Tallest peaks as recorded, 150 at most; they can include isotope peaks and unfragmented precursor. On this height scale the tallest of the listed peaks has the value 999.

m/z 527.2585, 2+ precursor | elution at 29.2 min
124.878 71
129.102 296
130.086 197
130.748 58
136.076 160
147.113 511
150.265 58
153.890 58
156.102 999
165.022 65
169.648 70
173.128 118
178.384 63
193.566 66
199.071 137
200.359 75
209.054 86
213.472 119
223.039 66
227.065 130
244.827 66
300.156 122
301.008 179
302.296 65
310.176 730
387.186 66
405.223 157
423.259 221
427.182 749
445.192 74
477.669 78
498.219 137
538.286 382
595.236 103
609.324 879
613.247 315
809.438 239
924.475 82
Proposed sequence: EDK[+72.0211]ADIYK
Probability: 90%
PTMs: lactylation on K3
Chemical formula: C46H72N10O18
Calculated monoisotopic mass: 1052.5026 Da
Error: -0.1 ppm
Explained intensity: 67%
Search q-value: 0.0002
Neutral mass: 1052.502 Da
Residues the ladder does not order: E1-D2
Peak labels:
  129.102 y1-H2O
  130.086 y1-NH3
  136.076 immonium Y
  147.113 y1
  227.065 b2-H2O
  300.156 internal ADI
  310.176 y2
  387.186 internal DK[+72.0211]A
  405.223 y6²⁺
  423.259 y3
  427.182 b3-H2O
  445.192 b3
  498.219 b4-H2O
  538.286 y4
  609.324 y5
  613.247 b5-H2O
  809.438 y6

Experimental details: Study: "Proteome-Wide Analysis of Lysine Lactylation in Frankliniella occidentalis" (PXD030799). Organism of origin: Frankliniella sp. BIOUG14947-G11. The sample: material: whole insect; extract: anti-lactyllysine immunoaffinity enrichment. Proteolysis was carried out with trypsin. Peptides were fragmented with HCD and the spectra were recorded on Q Exactive HF.